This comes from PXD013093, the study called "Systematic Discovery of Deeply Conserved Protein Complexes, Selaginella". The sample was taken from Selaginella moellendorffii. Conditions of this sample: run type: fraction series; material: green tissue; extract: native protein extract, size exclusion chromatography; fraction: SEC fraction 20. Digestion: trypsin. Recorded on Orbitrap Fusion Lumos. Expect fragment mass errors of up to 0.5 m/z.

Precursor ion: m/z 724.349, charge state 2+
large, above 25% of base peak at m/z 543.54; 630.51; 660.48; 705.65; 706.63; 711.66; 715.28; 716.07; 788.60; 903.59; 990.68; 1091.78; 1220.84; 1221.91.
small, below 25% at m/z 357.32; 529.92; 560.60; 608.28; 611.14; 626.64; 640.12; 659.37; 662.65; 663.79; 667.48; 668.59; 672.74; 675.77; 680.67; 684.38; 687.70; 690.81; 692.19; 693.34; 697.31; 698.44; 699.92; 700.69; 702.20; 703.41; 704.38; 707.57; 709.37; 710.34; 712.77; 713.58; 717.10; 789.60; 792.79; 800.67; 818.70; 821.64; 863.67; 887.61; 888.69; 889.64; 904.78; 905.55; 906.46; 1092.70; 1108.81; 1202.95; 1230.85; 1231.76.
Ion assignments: 543.54 is y5, 630.51 is y6, 788.60 is y8, 903.59 is y9, 990.68 is y10, 1091.78 is y11, 1220.84 is y12, 611.14 is y12++, 667.48 is y13++, 357.32 is b3, 660.48 is b6, 1230.85 is b12, 887.61 is b9-H2O, 715.28 is precursor-H2O++, 789.60 is y8 iso1, 888.69 is b9-H2O iso1, 904.78 is y9 iso1, 1092.70 is y11 iso1, 1221.91 is y12 iso1
Suggested sequence: NIETSDGTSPEVAK
ID confidence: firm, 99%
Modifications: none | Molecular formula: C59H98N16O26 | Matched intensity: 45% | Cleavages seen: 9 of 13 | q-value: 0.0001 | Protein: phosphomevalonate kinase (SELMODRAFT_117606, D8SI26) | Position in protein: 157-170 | Organism: Selaginella moellendorffii | Precursor neutral mass: 1446.683 Da | Stretches of unproven order: G7-T8, P10-V12, A13-K14